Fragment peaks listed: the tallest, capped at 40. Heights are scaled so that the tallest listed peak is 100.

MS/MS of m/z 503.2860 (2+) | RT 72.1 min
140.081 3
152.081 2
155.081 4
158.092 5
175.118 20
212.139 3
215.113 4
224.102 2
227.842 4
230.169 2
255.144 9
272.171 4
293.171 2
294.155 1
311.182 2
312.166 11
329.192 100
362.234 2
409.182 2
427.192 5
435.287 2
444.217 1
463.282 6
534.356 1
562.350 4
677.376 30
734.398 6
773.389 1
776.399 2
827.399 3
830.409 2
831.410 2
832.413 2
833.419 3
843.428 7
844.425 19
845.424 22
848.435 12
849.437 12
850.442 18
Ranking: {"[TMTpro]-GTVDGPR": "near certain, 99%"}
Modified residues: a TMTpro tag on the N-terminus; Monoisotopic mass: 1004.5575 Da; Mass error: -0.1 ppm; Share of listed intensity explained: 62%; Bonds covered: 6 of 6; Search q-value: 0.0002; Protein's organism: Homo sapiens; Precursor neutral mass: 1004.557 Da; Order not shown by the fragments: none
Matched peaks:
140.081 3 ?
152.081 2 ?
155.081 4 internal GP
158.092 5 y1-NH3
175.118 20 y1
212.139 3 ?
215.113 4 ?
224.102 2 ?
227.842 4 ?
230.169 2 ?
255.144 9 y2-NH3
272.171 4 y2
293.171 2 ?
294.155 1 ?
311.182 2 y3-H2O
312.166 11 y3-NH3
329.192 100 y3
362.234 2 b1
409.182 2 ?
427.192 5 y4-NH3
435.287 2 a2
444.217 1 y4
463.282 6 b2
534.356 1 a3
562.350 4 b3
677.376 30 b4
734.398 6 b5
773.389 1 ?
776.399 2 ?
827.399 3 ?
830.409 2 ?
831.410 2 ?
832.413 2 ?
833.419 3 ?
843.428 7 ?
844.425 19 ?
845.424 22 ?
848.435 12 ?
849.437 12 ?
850.442 18 ?

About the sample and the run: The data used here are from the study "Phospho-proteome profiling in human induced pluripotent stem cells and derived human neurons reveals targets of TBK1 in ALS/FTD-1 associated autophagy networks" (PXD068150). Organism: Homo sapiens. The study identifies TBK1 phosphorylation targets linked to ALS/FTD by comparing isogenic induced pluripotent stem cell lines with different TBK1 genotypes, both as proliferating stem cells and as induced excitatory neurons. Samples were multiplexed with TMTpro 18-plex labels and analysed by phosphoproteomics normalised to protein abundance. Digestion was done with trypsin. Acquired with HCD fragmentation.